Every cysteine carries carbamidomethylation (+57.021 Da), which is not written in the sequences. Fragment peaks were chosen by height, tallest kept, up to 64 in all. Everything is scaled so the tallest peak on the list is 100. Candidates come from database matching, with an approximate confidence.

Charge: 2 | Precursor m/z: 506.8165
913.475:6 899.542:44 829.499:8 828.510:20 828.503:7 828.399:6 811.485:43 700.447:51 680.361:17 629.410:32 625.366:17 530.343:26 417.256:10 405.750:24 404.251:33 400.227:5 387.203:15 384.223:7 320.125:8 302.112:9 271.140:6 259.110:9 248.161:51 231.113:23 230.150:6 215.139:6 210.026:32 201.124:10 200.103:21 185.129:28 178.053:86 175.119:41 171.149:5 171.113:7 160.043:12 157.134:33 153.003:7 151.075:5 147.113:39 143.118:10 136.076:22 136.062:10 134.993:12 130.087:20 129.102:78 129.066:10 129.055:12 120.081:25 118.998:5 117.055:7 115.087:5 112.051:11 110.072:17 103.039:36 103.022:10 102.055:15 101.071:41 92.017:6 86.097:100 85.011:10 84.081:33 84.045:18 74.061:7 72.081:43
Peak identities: 175.119 is y1 +R, 417.256 is y3 +NK, 530.343 is y4 +L, 629.410 is y5 +V, 700.447 is y6 +A, 828.503 is y7 +Q, 899.542 is y8 +A, 185.129 is b2 +IA, 384.223 is b4 +QA, 400.227 is y3-NH3, 811.485 is y7-NH3, 157.134 is a2, 271.140 is int AQA, 72.081 is immonium V, 84.045 is immonium Q-NH3, 84.081 is immonium K-NH3, 86.097 is immonium L/I, 101.071 is immonium Q
Best hit: IAQAVLNKR
Estimated probability: 0.99
Mods: none
Molecular formula: C44H81N15O12
Mass error: -0.5 ppm
Bonds covered: 7 of 8
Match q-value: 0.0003
Taxon: Saccharomyces cerevisiae
Observed mass: 1011.618 Da
Stretches of unproven order: N7-K8

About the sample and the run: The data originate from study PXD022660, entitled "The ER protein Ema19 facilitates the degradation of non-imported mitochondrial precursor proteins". The study covers Chlamydomonas reinhardtii and Saccharomyces cerevisiae. Sample details: material: cell lysate; medium: full medium with 2% glucose; extract: GFP-Trap co-immunoprecipitation, on-bead tryptic digest. enzyme=trypsin. Instrument for these spectra: Q Exactive HF. The peak lists were processed by MaxQuant, which moves fragments of known charge to their 1+ m/z.